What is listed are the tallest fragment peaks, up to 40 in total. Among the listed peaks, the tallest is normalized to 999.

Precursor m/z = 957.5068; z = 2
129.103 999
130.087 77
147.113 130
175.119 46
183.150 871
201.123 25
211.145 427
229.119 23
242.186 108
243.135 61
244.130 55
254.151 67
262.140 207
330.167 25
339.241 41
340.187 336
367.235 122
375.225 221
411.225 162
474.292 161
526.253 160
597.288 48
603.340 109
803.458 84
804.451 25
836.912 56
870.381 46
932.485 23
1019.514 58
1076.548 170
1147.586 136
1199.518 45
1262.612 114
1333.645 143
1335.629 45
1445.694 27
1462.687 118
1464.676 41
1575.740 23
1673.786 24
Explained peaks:
147.11 → y1+ +K
262.14 → y2+ +D
375.23 → y3+ +L
474.29 → y4+ +V
603.34 → y5+ +E
803.46 → y7+ +SI
932.49 → y8+ +E
1019.51 → y9+ +S
1076.55 → y10+ +G
1147.59 → y11+ +A
1262.61 → y12+ +D
1333.65 → y13+ +A
1462.69 → y14+ +E
836.91 → y16++ +PI
242.19 → b2+ +LK
339.24 → b3+ +P
129.10 → y1-H2O+
130.09 → y1-NH3+
244.13 → y2-H2O+
330.17 → internal ESI
340.19 → internal PIE
411.23 → internal PIEA
526.25 → internal PIEAD
597.29 → internal PIEADA
Proposed peptides:
- LKPIEADAGSESIEVLDK [very high]
Modifications: none
Formula: C83H140N20O31
Precursor error: -0.2 ppm
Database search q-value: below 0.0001
Organism: Neurospora crassa
Residues the ladder does not order: L1-K2, S12-I13

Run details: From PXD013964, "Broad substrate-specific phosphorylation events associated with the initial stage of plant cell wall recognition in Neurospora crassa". In terms of species, the sample is from Neurospora crassa. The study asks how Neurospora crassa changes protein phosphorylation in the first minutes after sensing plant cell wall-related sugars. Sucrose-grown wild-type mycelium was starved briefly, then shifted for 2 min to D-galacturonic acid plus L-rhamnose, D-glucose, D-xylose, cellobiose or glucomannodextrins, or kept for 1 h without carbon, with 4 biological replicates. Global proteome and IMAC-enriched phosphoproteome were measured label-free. Recorded for this sample: strain: FGSC 2489; genotype: wild type; medium: Vogel's salts, pre-grown on 2% sucrose; treatment: cellobiose; dose: 0.5%; time: 2 minute. Digestion of the proteins employed trypsin. What were the spectra measured on? Q Exactive.